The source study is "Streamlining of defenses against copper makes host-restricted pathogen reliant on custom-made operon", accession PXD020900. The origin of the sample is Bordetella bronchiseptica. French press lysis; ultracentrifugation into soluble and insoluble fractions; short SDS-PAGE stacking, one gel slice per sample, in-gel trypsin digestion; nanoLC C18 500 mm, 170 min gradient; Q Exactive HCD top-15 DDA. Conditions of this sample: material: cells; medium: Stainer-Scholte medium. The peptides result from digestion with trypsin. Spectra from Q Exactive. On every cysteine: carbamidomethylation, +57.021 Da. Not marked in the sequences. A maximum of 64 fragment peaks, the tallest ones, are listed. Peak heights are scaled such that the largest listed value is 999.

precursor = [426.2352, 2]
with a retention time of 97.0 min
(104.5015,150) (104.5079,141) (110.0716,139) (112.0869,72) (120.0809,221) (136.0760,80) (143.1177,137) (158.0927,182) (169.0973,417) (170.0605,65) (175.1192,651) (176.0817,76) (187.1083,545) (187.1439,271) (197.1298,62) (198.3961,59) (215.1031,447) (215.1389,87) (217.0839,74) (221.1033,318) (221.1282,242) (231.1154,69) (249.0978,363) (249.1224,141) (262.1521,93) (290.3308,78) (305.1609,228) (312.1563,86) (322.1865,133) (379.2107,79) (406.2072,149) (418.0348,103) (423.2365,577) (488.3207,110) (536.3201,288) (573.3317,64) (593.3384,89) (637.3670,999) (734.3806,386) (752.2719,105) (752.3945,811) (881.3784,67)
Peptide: VDTLTFR - firm
Mods: none
Molecular formula: C38H62N10O12
Calculated mass: 850.4549 Da
Mass error: +1.1 ppm
Share of listed intensity explained: 70%
Species: Bordetella bronchiseptica
Stretches of unproven order: none
Fragment ions: {"112.0869": "immonium R-17", "120.0809": "immonium F", "158.0927": "y1-17", "175.1192": "y1", "187.1083": "a2", "187.1439": "internal-TL-28", "197.1298": "internal-TL-18", "215.1031": "b2", "215.1389": "internal-TL", "217.0839": "internal-DT", "221.1282": "internal-TF-28", "231.1154": "internal-TF-18", "249.1224": "internal-TF", "305.1609": "y2-17", "322.1865": "y2", "406.2072": "y3-17", "423.2365": "y3", "536.3201": "y4", "637.3670": "y5", "734.3806": "y6-18", "752.3945": "y6"}